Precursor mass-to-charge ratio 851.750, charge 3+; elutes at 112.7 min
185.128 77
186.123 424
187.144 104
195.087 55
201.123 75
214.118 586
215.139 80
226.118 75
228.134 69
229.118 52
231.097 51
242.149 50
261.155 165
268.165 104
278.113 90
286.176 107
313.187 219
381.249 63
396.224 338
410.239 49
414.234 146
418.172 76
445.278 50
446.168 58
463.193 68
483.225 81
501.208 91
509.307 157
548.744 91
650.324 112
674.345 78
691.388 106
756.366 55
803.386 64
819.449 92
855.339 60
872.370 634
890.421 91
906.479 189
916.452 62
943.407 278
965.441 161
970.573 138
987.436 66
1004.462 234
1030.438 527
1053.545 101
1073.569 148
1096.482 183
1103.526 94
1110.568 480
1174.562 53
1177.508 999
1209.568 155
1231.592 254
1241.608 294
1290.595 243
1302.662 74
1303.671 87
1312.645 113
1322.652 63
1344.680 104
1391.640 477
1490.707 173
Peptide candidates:
* GHLDNISNNMLIGAVNSENDAINK (confidence 99%)
Modifications: none; Molecular formula: C105H173N33O39S; Theoretical neutral mass: 2552.2289 Da; Bonds covered: 14 of 23; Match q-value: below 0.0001; Source protein: Aconitate hydratase, mitochondrial (ACO2, A0A671U3Z9); Organism: Sparus aurata; Observed mass: 2552.228 Da; Residues whose order the peaks leave open: G1-H2, L3-I6, S7-N9, N19-D20, A21-I22, N23-K24
Interpreted peaks: b2 195.087 | int(GAV) 228.134 | int(IGA) 242.149 | y2 261.155 | y4 445.278 | b9^2+ 483.225 | b10^2+ 548.744 | b6 650.324 | y6 674.345 | y7 803.386 | y8 890.421 | b9 965.441 | y9-NH3 987.436 | y9 1004.462 | b10 1096.482 | y10 1103.526 | y11 1174.562 | b11 1209.568 | y12 1231.592 | b12 1322.652 | y13 1344.680

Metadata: This sample is of Sparus aurata origin. Sample details: material: skin mucus; treatment: hypoxia. Protease: trypsin. The experiment used Q Exactive as its mass spectrometer.